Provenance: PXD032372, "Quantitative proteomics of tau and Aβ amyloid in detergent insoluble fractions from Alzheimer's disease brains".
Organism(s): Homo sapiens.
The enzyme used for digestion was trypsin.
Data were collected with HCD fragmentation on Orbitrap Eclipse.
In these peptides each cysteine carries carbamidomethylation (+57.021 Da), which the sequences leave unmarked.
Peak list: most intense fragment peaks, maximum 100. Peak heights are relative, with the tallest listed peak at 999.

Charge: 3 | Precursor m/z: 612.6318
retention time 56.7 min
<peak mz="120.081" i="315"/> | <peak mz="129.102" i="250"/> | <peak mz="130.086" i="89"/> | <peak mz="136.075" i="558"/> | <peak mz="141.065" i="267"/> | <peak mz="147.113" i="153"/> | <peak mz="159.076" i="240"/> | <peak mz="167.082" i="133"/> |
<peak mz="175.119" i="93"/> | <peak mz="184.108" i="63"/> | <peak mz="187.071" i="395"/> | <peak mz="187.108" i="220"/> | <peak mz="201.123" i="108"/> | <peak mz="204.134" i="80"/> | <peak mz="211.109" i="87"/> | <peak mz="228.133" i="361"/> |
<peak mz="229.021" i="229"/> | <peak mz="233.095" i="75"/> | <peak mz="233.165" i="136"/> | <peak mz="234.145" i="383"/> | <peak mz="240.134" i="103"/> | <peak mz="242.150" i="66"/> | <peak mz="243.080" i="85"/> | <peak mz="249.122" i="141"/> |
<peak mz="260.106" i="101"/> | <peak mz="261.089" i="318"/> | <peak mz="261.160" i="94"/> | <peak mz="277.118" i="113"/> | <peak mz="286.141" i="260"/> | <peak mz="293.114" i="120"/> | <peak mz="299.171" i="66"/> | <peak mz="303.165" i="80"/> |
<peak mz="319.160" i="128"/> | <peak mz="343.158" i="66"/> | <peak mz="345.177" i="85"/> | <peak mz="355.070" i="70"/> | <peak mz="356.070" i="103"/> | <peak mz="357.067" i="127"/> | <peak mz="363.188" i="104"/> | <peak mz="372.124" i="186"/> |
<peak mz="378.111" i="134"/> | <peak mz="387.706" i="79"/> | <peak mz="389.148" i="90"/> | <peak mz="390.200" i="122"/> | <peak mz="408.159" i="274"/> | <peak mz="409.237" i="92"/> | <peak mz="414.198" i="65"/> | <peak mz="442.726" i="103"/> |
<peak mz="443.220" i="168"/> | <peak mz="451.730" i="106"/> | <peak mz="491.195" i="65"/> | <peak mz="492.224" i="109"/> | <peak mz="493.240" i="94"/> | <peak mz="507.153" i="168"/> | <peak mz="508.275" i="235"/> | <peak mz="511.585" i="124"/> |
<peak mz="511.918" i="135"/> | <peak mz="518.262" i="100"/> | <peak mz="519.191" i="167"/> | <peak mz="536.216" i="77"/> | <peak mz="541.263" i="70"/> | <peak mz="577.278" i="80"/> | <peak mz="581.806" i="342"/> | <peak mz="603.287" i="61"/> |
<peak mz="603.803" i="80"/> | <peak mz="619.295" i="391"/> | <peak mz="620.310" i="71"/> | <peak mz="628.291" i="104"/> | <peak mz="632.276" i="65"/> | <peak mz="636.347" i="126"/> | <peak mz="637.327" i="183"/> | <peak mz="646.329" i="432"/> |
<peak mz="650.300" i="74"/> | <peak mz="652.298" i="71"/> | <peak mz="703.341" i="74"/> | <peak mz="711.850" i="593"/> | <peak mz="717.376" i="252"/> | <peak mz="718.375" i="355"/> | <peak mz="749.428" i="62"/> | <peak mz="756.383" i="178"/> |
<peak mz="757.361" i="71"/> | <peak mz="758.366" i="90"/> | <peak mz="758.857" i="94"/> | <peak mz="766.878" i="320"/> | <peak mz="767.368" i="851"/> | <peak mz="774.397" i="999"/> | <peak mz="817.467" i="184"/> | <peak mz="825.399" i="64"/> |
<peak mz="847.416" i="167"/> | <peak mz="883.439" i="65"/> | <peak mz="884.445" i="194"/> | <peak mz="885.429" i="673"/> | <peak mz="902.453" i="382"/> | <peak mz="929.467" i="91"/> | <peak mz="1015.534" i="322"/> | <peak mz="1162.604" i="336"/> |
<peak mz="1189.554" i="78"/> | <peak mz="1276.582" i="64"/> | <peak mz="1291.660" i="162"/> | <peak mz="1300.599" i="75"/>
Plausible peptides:
- ADVQMEFIQGPKEESK 99%
Modified residues: none | Calculated mass: 1834.8771 Da | Mass error: -1.9 ppm | Share of listed intensity explained: 66% | Bond coverage: 13 of 15 | From protein: Microtubule-associated protein 2 (MAP2, P11137) | Order not fixed by the main ion series: A1-D2, P11-K12
Labelled peaks:
  147.113 y(1)
  234.145 y(2)
  363.188 y(3)
  492.224 y(4)
  717.376 y(6)
  774.397 y(7)
  387.706 y(7)^2
  902.453 y(8)
  451.730 y(8)^2
  1015.534 y(9)
  508.275 y(9)^2
  1162.604 y(10)
  581.806 y(10)^2
  1291.660 y(11)
  646.329 y(11)^2
  711.850 y(12)^2
  825.399 y(14)^2
  187.071 b(2)
  286.141 b(3)
  414.198 b(4)
  129.102 y(1)-18
  130.086 y(1)-17
  345.177 y(3)-18
  603.287 y(5)-17
  756.383 y(7)-18
  757.361 y(7)-17
  884.445 y(8)-18
  885.429 y(8)-17
  442.726 y(8)-18^2
  443.220 y(8)-17^2
  637.327 y(11)-18^2
  703.341 y(12)-17^2
  766.878 y(13)-18^2
  767.368 y(13)-17^2
  159.076 a(2)
  228.133 internal VQ
  233.095 internal ME-28
  233.165 internal FI-28
  242.150 internal IQ
  243.080 internal ME-18
  249.122 internal EF-28
  260.106 internal QM
  261.089 internal ME
  261.160 internal FI
  277.118 internal EF
  299.171 internal IQG
  343.158 internal DVQ
  389.148 internal QME
  390.200 internal EFI
  408.159 internal MEF
  518.262 internal EFIQ
  536.216 internal QMEF
  120.081 immonium F